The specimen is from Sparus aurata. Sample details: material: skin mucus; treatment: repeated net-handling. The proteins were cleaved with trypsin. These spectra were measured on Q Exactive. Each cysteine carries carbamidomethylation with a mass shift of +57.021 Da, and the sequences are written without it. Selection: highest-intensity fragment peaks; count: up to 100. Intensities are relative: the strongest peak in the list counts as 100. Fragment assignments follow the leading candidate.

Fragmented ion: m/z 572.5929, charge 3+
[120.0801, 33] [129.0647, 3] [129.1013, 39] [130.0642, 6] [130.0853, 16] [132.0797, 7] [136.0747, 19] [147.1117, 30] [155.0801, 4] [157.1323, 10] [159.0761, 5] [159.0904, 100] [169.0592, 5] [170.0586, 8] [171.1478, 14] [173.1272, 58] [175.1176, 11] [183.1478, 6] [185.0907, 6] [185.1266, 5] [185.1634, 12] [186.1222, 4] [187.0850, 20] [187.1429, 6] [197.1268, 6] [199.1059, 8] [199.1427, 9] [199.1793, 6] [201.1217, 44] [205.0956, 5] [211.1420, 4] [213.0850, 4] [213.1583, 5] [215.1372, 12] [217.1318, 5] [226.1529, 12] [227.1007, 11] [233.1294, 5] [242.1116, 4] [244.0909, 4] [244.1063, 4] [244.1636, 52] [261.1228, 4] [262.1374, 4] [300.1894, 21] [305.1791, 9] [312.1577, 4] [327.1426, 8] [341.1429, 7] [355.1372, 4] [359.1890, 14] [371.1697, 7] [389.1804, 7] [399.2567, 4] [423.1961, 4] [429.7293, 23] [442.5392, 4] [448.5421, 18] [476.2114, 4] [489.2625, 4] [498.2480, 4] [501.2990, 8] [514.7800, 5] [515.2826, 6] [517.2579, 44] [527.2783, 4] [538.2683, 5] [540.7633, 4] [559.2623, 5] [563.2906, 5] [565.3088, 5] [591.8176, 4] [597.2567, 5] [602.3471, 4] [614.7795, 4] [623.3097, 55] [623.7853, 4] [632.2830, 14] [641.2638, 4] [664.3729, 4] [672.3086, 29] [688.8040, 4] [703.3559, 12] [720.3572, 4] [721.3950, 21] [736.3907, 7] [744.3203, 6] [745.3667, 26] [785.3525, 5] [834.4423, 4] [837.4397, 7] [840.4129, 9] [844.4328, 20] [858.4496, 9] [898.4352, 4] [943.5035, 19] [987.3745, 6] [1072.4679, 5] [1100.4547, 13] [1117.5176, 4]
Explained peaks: 129.1013 (y1-H2O); 130.0853 (y1-NH3); 136.0747 (imm Y); 147.1117 (y1); 159.0761 (a2); 159.0904 (imm W); 169.0592 (b2-H2O); 226.1529 (y2-H2O); 244.1636 (y2); 341.1429 (int PEN); 355.1372 (b3-H2O); 448.5421 (y12+++); 501.2990 (y5); 559.2623 (y10++); 614.7795 (y11-H2O++); 623.7853 (y11++); 641.2638 (int PENYH); 672.3086 (y12++); 703.3559 (y7); 785.3525 (y14-NH3++); 840.4129 (y8); 1117.5176 (y10)
Rank 1: EGWPENYHSDSGLPK (secure, 99%)
PTMs: none
Formula: C76H106N20O26
Precursor mass error: -1.1 ppm
Share of listed intensity explained: 33%
Bonds covered: 8 of 14
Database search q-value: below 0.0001
Taxon: Sparus aurata
Neutral mass: 1714.757 Da
Stretches of unproven order: E1-W3, N6-Y7, S9-D10, S11-L13